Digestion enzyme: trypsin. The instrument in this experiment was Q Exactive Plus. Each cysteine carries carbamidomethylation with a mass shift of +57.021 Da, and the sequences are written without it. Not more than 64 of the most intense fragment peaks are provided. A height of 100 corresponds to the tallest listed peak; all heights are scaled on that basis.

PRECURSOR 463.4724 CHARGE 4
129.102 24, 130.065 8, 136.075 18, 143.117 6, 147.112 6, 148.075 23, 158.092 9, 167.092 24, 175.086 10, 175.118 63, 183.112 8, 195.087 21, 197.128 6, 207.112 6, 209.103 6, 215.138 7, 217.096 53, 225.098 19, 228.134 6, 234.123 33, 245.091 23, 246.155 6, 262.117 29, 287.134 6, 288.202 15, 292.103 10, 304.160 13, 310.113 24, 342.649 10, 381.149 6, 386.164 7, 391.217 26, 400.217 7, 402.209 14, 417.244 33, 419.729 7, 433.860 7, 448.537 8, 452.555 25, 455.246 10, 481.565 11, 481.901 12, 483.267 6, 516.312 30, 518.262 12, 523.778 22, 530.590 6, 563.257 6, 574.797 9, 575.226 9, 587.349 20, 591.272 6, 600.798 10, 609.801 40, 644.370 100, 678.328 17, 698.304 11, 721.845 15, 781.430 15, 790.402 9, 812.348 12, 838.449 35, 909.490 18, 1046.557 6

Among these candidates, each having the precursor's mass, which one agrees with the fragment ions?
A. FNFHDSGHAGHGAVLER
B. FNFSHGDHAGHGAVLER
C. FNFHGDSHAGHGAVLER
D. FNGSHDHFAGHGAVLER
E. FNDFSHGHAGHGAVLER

It is B, FNFSHGDHAGHGAVLER.

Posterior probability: 0.99
Ions assigned:
- 158.092: y1-17
- 167.092: internal HG-28
- 175.118: y1
- 195.087: internal HG
- 209.103: internal HA
- 225.098: internal SH
- 228.134: internal GAV
- 234.123: a2
- 245.091: b2-17
- 262.117: b2
- 287.134: y2-17
- 304.160: y2
- 310.113: internal HGD
- 381.149: internal GDHA
- 391.217: y7^2+
- 400.217: y3-17
- 417.244: y3
- 419.729: y8^2+
- 452.555: y13^3+
- 455.246: y9^2+
- 481.565: y14^3+
- 481.901: y14^3+ isotope
- 516.312: y4
- 523.778: y10^2+
- 530.590: y15^3+
- 587.349: y5
- 600.798: y12-18^2+
- 609.801: y12^2+
- 644.370: y6
- 678.328: y13^2+
- 721.845: y14^2+
- 781.430: y7
- 838.449: y8
- 909.490: y9